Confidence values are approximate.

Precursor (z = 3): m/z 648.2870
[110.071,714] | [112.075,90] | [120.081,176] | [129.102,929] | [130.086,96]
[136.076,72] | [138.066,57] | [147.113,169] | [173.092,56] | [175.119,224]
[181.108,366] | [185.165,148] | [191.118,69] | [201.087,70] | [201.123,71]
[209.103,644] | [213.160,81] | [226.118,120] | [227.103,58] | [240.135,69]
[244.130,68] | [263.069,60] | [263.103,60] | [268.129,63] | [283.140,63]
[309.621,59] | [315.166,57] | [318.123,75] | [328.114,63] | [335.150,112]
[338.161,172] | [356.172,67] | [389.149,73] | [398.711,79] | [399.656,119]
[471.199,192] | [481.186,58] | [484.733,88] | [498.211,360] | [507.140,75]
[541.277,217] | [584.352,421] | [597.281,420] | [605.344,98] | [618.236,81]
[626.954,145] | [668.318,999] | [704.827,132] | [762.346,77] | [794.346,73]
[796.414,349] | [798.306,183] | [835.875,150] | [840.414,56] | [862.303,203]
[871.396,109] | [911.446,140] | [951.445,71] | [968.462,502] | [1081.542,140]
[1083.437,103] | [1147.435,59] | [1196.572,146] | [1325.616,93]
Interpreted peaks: y5 at 668.318 | imm. H at 110.071 | b2 at 209.103 | y8 at 968.462 | y4 at 597.281 | a2 at 181.108 | y3 at 498.211 | y6 at 796.414 | y1 at 175.119 | y9++ at 541.277 | b7 at 862.303 | b4 at 471.199 | b7-CH4SO at 798.306 | imm. F at 120.081 | b3-H2O at 338.161 | y10 at 1196.572 | precursor-CH4SO+++ at 626.954 | y7 at 911.446 | y9 at 1081.542 | y2 at 335.150 | b10-CH4SO at 1083.437 | y11 at 1325.616 | y8++ at 484.733 | b5 at 618.236 | y6++ at 398.711 | y13-CH4SO++ at 762.346 | y2-NH3 at 318.123 | int. DM(ox)ED at 507.140 | y13++ at 794.346 | imm. Y at 136.076 | int. DK at 244.130 | b3 at 356.172 | int. FD at 263.103 | int. DM(ox) at 263.069 | b10 at 1147.435 | b5++ at 309.621 | y3-NH3 at 481.186 | int. DKA at 315.166
Plausible peptides: {"HAFDM(ox)EDLGDKAVYC(cam)R": "near certain, 99%"}
Chemical formula: C82H123N23O28S2 | Monoisotopic mass: 1941.8349 Da | Bond coverage: 14 of 15 | Organism: Homo sapiens | Residues the ladder does not order: H1-A2

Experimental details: The origin of the sample is Homo sapiens. Recorded for this sample: clinical group: histologically normal; time: adult; material: frontal cortex; extract: basic reversed-phase peptide fractionation; method: basic reversed-phase fractionation, LTQ Orbitrap Elite; fraction: 01. Fragmentation mode: HCD.